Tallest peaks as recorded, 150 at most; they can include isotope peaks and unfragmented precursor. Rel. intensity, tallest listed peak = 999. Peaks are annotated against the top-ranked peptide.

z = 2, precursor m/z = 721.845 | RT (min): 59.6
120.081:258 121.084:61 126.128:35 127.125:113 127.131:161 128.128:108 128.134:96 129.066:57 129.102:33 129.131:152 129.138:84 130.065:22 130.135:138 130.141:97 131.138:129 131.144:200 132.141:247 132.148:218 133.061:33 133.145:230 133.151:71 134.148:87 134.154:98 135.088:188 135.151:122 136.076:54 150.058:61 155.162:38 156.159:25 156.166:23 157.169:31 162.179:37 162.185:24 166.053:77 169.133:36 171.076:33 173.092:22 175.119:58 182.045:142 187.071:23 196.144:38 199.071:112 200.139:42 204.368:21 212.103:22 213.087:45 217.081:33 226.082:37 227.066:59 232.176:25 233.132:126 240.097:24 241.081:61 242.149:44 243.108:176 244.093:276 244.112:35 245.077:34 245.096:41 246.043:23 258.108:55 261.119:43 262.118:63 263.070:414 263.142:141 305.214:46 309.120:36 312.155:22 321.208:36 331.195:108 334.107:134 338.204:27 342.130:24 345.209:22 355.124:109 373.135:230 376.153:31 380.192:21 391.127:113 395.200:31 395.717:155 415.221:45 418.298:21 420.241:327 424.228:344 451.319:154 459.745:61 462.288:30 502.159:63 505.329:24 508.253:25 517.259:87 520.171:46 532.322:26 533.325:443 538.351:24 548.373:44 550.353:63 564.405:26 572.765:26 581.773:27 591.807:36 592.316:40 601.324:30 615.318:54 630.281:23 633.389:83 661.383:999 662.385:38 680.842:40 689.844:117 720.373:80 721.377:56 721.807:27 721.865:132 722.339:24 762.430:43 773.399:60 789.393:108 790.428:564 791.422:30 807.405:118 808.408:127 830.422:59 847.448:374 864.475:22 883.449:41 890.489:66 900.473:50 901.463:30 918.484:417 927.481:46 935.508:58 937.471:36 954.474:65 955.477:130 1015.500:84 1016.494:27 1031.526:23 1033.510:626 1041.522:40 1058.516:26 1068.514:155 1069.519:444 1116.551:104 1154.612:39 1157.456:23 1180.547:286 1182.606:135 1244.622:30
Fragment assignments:
| m/z | ion |
|---|---|
| 150.058 | y1+ +M |
| 263.142 | y2+ +L |
| 420.241 | b1+ +[+304.2071]-D |
| 533.325 | b2+ +I |
| 661.383 | b3+ +Q |
| 790.428 | b4+ +E |
| 847.448 | b5+ +G |
| 918.484 | b6+ +A |
| 1033.510 | b7+ +D |
| 1180.547 | b8+ +M[+15.9949] |
| 773.399 | b4-NH3+ |
| 830.422 | b5-NH3+ |
| 900.473 | b6-H2O+ |
| 901.463 | b6-NH3+ |
| 1015.500 | b7-H2O+ |
| 1116.551 | b8-CH4SO+ |
| 505.329 | a2+ |
| 633.389 | a3+ |
| 762.430 | a4+ |
| 890.489 | a6+ |
| 689.844 | parent-CH4SO++ |
| 129.066 | int. GA |
| 187.071 | int. EG |
| 240.097 | int. QE-H2O |
| 242.149 | int. IQ |
| 244.093 | int. GAD |
| 258.108 | int. QE |
| 263.070 | int. DM[+15.9949] |
| 334.107 | int. ADM[+15.9949] |
| 373.135 | int. EGAD |
| 376.153 | int. DM[+15.9949]L |
| 391.127 | int. GADM[+15.9949] |
| 305.214 | whole tag |
| 126.128 | tag reporter |
| 127.125 | tag reporter |
| 127.131 | tag reporter |
| 128.128 | tag reporter |
| 128.134 | tag reporter |
| 129.131 | tag reporter |
| 129.138 | tag reporter |
| 130.135 | tag reporter |
| 130.141 | tag reporter |
| 131.138 | tag reporter |
| 131.144 | tag reporter |
| 132.141 | tag reporter |
| 132.148 | tag reporter |
| 133.145 | tag reporter |
| 133.151 | tag reporter |
| 134.148 | tag reporter |
| 134.154 | tag reporter |
| 135.151 | tag reporter |
| 245.096 | int. GAD iso1 |
| 662.385 | b3+ iso1 |
Putative IDs:
1. [+304.2071]-DIQEGADM[+15.9949]LM | 0.99
Elemental formula: C53[13C]7H100N12[15N]2O22S2 | Explained intensity: 59% | Bonds covered: 9 of 9 | Observed mass: 1441.675 Da | Stretches of unproven order: none

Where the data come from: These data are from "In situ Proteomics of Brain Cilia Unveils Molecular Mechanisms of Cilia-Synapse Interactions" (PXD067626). Organism: Mus musculus. Streptavidin bead enrichment of biotinylated proteins, on-bead trypsin digestion, TMTpro labelling, pooling, high-pH reversed-phase fractionation (6 or 12 fractions); nanoLC on Accucore C18 with FAIMS on Orbitrap Exploris 480 or Ascend, HCD MS2. Sample details: extract: streptavidin-enriched biotinylated proteins; fraction: fraction 1. Cleaved with trypsin. The method of fragmentation was HCD.